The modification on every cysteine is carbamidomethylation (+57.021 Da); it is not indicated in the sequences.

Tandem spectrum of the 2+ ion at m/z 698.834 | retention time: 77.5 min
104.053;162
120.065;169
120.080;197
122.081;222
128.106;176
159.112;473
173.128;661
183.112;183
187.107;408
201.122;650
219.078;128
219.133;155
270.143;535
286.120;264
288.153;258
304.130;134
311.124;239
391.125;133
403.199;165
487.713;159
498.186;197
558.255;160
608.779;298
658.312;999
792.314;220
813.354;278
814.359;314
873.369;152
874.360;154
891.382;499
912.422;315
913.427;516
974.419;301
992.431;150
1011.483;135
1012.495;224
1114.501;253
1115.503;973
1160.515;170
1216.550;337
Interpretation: MSGDLSSNVTVSVT - 0.99
Chemical formula: C56H97N15O24S
Theoretical neutral mass: 1395.6552 Da
Cleavages seen: 7 of 13
Organism: Homo sapiens
Neutral mass: 1395.653 Da
Residues the ladder does not order: M1-S2, G3-D4, L5-N8, V11-S12
Fragment ions: 104.053 is imm. M | 120.065 is y1 | 201.122 is y2-H2O | 219.078 is b2 | 219.133 is y2 | 288.153 is y3-H2O | 391.125 is b4 | 792.314 is b8 | 873.369 is b9-H2O | 874.360 is b9-NH3 | 891.382 is b9 | 974.419 is b10-H2O | 992.431 is b10 | 1160.515 is b12-H2O

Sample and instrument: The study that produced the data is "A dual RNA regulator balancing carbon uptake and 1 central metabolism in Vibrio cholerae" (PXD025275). The biological material was derived from Vibrio cholerae O1 biovar El Tor str. N16961. Sample details: material: cell lysate immunoprecipitate; genotype: wild type with SPA-tagged vcdP over-expression plasmid; treatment: anti-FLAG pull-down; medium: LB; time: mid-log phase. Protease used: trypsin. Acquired on Q Exactive Plus with HCD.